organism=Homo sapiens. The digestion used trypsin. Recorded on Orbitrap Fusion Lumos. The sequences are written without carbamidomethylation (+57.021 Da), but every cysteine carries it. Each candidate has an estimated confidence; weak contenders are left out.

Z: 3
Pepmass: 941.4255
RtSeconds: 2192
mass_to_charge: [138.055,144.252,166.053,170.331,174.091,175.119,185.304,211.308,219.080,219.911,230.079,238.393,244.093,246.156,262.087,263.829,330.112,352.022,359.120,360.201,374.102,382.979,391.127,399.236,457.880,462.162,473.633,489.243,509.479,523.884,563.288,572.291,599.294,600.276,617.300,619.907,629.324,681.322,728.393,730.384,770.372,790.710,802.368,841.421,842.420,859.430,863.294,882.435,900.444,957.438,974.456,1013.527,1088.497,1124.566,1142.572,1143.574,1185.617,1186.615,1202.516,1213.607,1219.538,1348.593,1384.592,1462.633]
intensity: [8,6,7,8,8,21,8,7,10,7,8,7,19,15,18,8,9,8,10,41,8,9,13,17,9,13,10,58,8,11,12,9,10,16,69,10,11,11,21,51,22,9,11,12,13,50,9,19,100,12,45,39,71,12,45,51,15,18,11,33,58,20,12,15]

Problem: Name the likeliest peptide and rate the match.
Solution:
- ELRETVGDLEAM[+15.9949]NEMNDELQENAR - 99%

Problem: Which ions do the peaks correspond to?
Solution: 175.119 y1, 219.080 int AM[+15.9949], 230.079 int ND, 244.093 int NE, 246.156 y2, 262.087 int M[+15.9949]N, 359.120 int NDE, 360.201 y3, 391.127 int M[+15.9949]NE, 399.236 b3, 462.162 int EAM[+15.9949]N, 489.243 y4, 599.294 y5-H2O, 600.276 y5-NH3, 617.300 y5, 629.324 b5, 728.393 b6, 730.384 y6, 802.368 b14++, 841.421 y7-H2O, 842.420 y7-H2O isotope, 859.430 y7, 882.435 b8-H2O, 900.444 b8, 974.456 y8, 1013.527 b9, 1088.497 y9, 1124.566 b10-H2O, 1142.572 b10, 1143.574 b10 isotope, 1185.617 a11, 1186.615 a11 isotope, 1202.516 y10-NH3, 1213.607 b11, 1219.538 y10, 1348.593 y11, 1462.633 y12

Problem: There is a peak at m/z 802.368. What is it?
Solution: The ion b14++ accounts for m/z 802.368: the first 14 residues (ELRETVGDLEAMNE), charge 2+.

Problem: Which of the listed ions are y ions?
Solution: y1, y2, y3, y4, y5, y6, y7, y8, y9, y10, y11 and y12.